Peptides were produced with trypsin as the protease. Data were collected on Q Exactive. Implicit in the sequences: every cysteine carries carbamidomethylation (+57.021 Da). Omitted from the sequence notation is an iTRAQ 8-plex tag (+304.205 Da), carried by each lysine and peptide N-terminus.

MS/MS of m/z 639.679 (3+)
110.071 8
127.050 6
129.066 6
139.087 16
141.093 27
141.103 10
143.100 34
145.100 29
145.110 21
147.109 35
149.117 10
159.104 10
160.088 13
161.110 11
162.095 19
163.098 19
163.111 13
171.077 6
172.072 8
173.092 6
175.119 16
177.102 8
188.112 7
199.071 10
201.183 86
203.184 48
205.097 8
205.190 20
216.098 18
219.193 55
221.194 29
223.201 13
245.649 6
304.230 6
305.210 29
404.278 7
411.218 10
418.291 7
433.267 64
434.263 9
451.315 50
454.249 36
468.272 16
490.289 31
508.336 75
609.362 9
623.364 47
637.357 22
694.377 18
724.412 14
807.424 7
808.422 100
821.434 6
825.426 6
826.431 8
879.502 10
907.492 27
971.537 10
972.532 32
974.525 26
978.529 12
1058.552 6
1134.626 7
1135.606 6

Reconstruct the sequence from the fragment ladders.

The neutral mass of the precursor (m/z 639.679, 3+) is 1916.015 Da.

y series (read from the C-terminus; start 19.018, water plus a proton):
y1 451.315: +432.297 = K(+304.21)
y2 508.336: +57.021 = G
y3 623.364: +115.028 = D
y4 724.412: +101.048 = T
Remaining mass between the last y ion and MH+: 1192.61 = unidentified residues

b ladder (N-terminus first), start = proton (1.007):
b1 433.267: +432.260 = Q with the terminal +304.21
b2 490.289: +57.022 = G
b3 637.357: +147.068 = F
b4 694.377: +57.020 = G
b5 808.422: +114.045 = N
b6 907.492: +99.070 = V
b7 978.529: +71.037 = A

Between the cleavages of b 978.529 and y 724.412, by the precursor mass: 215.09 = a gap that may be N + T, or Q + S (this step gives no order)

The steps fix QGFGNVA[215.09]TDGK, where a mass stands for residues that they leave open.

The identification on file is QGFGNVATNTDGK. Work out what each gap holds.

The gap of 215.09 is TN, calculated 215.091.
Total: 1916.021 Da calculated, 1916.015 Da from the precursor.

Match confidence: 0.99
Peak labels: {"tag ion": 305.210, "y5-NH3^2": 411.218, "b1": 433.267, "y1": 451.315, "b2": 490.289, "y2": 508.336, "a3": 609.362, "y3": 623.364, "b3": 637.357, "b4": 694.377, "y4": 724.412, "b5": 808.422, "y5-NH3": 821.434, "b6": 907.492, "b7": 978.529}